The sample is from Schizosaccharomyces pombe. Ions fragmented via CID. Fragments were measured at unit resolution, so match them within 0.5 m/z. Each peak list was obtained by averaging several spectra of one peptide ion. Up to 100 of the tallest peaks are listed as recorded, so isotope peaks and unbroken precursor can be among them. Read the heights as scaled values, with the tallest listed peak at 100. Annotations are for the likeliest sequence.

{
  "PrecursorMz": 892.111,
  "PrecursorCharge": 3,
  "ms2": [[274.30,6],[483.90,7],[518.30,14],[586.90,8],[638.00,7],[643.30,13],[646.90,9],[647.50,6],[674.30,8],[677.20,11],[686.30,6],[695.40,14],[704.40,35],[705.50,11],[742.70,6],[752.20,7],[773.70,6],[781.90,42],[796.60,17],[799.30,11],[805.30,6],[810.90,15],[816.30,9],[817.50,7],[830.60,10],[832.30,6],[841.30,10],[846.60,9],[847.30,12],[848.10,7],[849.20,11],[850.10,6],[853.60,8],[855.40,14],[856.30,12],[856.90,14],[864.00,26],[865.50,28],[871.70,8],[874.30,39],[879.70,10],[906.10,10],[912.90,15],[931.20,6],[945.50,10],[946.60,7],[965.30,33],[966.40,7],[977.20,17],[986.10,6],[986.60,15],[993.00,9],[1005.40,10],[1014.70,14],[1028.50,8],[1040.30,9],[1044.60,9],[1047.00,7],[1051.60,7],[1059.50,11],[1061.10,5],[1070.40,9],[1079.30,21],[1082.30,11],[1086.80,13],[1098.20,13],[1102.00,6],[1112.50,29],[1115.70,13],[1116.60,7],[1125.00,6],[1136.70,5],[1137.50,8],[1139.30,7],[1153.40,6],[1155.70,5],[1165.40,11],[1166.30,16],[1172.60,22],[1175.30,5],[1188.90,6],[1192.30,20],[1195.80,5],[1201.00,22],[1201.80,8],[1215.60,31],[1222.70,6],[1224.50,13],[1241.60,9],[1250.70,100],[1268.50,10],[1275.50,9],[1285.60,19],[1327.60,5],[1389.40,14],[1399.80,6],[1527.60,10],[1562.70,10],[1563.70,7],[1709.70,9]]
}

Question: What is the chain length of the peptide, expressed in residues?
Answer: Residues: 23.

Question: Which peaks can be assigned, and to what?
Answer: y(2) at 274.30 | y(4) at 518.30 | b(11)++ at 586.90 | b(12)++ at 643.30 | y(11)++ at 695.40 | y(6) at 704.40 | y(6) iso1 at 705.50 | b(14)++ at 781.90 | b(8) at 832.30 | b(15)-H2O++ at 846.60 | y(7)-NH3 at 847.30 | b(15)++ at 855.40 | y(14)++ at 865.50 | b(16)++ at 906.10 | b(9) at 945.50 | b(9) iso1 at 946.60 | y(8) at 965.30 | y(8) iso1 at 966.40 | b(17)-H2O++ at 977.20 | b(17)++ at 986.10 | b(18)-H2O++ or y(17)-H2O++ at 1005.40 | y(17)++ or b(18)++ at 1014.70 | b(10) at 1059.50 | b(19)++ at 1079.30 | y(9) at 1112.50 | b(20)++ at 1136.70 | b(11) at 1172.60 | y(20)++ at 1175.30 | b(21)++ at 1201.00 | y(21)-H2O++ at 1215.60 | y(21)++ at 1224.50 | b(22)-H2O++ at 1241.60 | b(22)++ at 1250.70 | y(10) at 1275.50 | b(12) at 1285.60 | y(11) at 1389.40 | b(13) at 1399.80 | b(14) at 1562.70 | b(14) iso1 at 1563.70 | b(15) at 1709.70

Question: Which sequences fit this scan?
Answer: IIVTGYNALNLINYFTC[Carbamidomethyl]GEDEVR, 99%

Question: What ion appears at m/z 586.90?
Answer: The peak at m/z 586.90 is the ion b(11)++, which here means the first 11 residues (IIVTGYNALNL), charge 2+.

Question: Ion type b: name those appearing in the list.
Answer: b8, b9, b10, b11, b12, b13, b14, b15, b16, b17, b19, b20, b21 and b22.

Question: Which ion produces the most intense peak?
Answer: The peak at m/z 1250.70 is b(22)++: the first 22 residues (IIVTGYNALNLINYFTCGEDEV), charge 2+.